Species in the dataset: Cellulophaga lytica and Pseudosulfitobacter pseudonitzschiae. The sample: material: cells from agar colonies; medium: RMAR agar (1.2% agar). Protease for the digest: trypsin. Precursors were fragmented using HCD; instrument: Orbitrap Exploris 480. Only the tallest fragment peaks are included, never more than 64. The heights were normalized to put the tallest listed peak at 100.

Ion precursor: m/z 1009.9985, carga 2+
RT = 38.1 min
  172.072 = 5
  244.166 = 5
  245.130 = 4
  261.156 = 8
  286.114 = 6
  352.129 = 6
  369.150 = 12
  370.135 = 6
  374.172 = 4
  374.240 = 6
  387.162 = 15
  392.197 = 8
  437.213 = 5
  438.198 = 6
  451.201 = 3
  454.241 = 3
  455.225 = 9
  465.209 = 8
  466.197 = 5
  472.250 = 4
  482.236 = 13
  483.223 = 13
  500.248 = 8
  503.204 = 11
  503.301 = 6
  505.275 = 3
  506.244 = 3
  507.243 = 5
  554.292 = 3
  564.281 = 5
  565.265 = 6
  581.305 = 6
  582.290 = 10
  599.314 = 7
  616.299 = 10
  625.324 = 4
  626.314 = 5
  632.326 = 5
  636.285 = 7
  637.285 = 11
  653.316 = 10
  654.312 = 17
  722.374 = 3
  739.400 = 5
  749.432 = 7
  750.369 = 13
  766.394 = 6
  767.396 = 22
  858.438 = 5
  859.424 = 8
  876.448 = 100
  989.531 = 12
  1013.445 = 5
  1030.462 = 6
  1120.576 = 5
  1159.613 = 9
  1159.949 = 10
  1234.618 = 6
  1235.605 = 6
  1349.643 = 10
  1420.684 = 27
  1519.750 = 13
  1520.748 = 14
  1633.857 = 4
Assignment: NGNTLVADNMIPFEEINK 0.99
Modified residues: none
Calculated monoisotopic mass: 2017.9779 Da
Matched intensity: 60%
Bonds covered: 13 of 17
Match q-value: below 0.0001
Source protein: Glu/Leu/Phe/Val dehydrogenase (Celly_2037, F0RDU8)
Precursor neutral mass: 2017.982 Da
Stretches of unproven order: N1-G2, P12-F13, N17-K18
What each peak is:
172.072 b2
245.130 int PF
261.156 y2
286.114 b3
369.150 b4-H2O
370.135 b4-NH3
374.172 int PFE
374.240 y3
387.162 b4
472.250 a5
482.236 b5-H2O
483.223 b5-NH3
500.248 b5
581.305 b6-H2O
582.290 b6-NH3
599.314 b6
616.299 int PFEEI
632.326 y5
858.438 y7-H2O
859.424 y7-NH3
876.448 y7
989.531 y8
1013.445 b10-NH3
1030.462 b10
1120.576 y9
1234.618 y10
1349.643 y11
1420.684 y12
1519.750 y13
1520.748 y13+i